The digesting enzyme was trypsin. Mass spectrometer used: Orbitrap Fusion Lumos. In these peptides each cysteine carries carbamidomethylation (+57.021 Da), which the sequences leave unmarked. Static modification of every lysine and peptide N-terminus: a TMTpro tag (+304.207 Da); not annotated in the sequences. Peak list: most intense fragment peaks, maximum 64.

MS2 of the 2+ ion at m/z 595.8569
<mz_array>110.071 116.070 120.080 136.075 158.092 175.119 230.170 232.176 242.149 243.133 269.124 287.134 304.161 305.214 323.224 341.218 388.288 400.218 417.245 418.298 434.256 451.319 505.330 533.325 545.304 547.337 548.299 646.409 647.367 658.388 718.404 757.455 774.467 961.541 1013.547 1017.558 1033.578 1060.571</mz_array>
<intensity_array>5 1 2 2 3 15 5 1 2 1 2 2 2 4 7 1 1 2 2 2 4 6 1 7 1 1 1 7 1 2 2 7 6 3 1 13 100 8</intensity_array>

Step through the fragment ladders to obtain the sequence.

Precursor m/z 595.8569 at 2+ works out to 1189.699 Da neutral mass.

y series (read from the C-terminus; start 19.018, water plus a proton):
y1 175.119: +156.101 = R
y2 304.161: +129.042 = E
y3 417.245: +113.084 = L/I
y4 545.304: +128.059 = Q
y5 658.388: +113.084 = L/I
y6 757.455: +99.067 = V
From the end of the y ladder to the whole peptide (MH+): 433.25 = E with the terminal +304.21

In the b series, reading runs from the N-terminus and begins at a proton (1.007):
b1 434.256: +433.249 = E with the terminal +304.21
b2 533.325: +99.069 = V
b3 646.409: +113.084 = L/I
b4 774.467: +128.058 = Q
MH+ minus water minus the last b ion: 398.23 = a stretch of undetermined residues

Peptide matched to the spectrum: EVLQLER, computed mass 1189.699 Da. The mass differences alone cannot distinguish L from I.

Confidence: 0.99
Peak labels:
m/z 175.12: y1
m/z 533.33: b2
m/z 646.41: b3
m/z 757.46: y6
m/z 774.47: b4
m/z 434.26: b1
m/z 305.21: tag ion
m/z 158.09: y1-NH3
m/z 400.22: y3-NH3
m/z 287.13: y2-NH3
m/z 658.39: y5
m/z 304.16: y2
m/z 417.25: y3
m/z 341.22: VLQ internal
m/z 545.30: y4
m/z 505.33: a2